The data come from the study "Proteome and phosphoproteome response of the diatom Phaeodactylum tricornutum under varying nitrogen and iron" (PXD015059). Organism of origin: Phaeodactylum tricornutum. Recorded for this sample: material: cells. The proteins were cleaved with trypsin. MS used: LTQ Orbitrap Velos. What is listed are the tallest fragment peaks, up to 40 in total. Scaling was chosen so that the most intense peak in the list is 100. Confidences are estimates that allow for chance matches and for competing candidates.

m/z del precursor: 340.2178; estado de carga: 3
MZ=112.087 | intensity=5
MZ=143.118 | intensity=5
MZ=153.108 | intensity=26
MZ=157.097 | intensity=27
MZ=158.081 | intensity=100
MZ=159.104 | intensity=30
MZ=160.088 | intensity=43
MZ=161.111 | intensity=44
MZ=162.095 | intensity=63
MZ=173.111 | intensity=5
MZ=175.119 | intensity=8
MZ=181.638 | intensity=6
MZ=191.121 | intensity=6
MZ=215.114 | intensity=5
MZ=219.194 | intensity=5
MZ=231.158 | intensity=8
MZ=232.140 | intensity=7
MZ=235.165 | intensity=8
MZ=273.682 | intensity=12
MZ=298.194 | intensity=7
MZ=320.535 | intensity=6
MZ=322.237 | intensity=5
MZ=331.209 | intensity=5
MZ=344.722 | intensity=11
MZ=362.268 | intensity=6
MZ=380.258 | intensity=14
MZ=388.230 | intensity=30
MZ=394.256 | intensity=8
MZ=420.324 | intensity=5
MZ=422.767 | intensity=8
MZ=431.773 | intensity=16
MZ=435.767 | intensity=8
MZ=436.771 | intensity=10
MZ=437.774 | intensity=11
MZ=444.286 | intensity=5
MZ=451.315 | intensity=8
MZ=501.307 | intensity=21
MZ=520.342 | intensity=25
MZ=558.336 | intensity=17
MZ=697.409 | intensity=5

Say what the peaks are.
175.12 (y1 +R), 232.14 (y2 +G), 331.21 (y3 +V), 388.23 (y4 +G), 501.31 (y5 +L), 558.34 (y6 +G), 231.16 (b1++ +(+304.21)-R), 344.72 (b4++ +GLG), 394.26 (b5++ +V), 422.77 (b6++ +G), 215.11 (y2-NH3), 112.09 (immonium R-NH3)

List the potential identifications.
(+304.21)-RGLGVGR (high, 99%)